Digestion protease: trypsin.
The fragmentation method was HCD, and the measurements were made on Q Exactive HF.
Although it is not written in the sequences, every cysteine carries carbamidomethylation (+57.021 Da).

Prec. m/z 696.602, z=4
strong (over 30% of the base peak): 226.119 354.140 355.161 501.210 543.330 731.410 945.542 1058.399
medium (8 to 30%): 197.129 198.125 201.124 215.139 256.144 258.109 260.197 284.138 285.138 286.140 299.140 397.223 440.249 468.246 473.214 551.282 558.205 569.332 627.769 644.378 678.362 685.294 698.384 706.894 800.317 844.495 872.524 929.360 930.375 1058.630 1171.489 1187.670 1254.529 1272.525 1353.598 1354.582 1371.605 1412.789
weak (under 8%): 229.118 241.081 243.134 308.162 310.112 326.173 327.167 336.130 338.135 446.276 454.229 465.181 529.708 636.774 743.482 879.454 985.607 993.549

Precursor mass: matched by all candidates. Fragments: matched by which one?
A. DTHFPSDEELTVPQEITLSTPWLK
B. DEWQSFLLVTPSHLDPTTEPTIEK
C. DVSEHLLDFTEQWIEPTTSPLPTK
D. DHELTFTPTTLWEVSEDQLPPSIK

A = DTHFPSDEELTVPQEITLSTPWLK.

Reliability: 99%
Fragment ions: 260.197: y2+, 446.276: y3+, 543.330: y4+, 644.378: y5+, 731.410: y6+, 844.495: y7+, 945.542: y8+, 1058.630: y9+, 1187.670: y10+, 1412.789: y12+, 706.894: y12++, 354.140: b3+, 501.210: b4+, 685.294: b6+, 800.317: b7+, 929.360: b8+, 465.181: b8++, 1058.399: b9+, 529.708: b9++, 1171.489: b10+, 1272.525: b11+, 636.774: b11++, 1371.605: b12+, 698.384: y12-NH3++, 336.130: b3-H2O+, 1254.529: b11-H2O+, 627.769: b11-H2O++, 1353.598: b12-H2O+, 473.214: a4+, 197.129: int VP, 198.125: int PQ-CO, 201.124: int TV, 215.139: int LT, 226.119: int PQ, 243.134: int EL, 256.144: int PW-CO, 258.109: int QE, 284.138: int PW, 286.140: int STP, 355.161: int PQE, 397.223: int PWL, 454.229: int VPQE, 468.246: int PQEI, 558.205: int PSDEE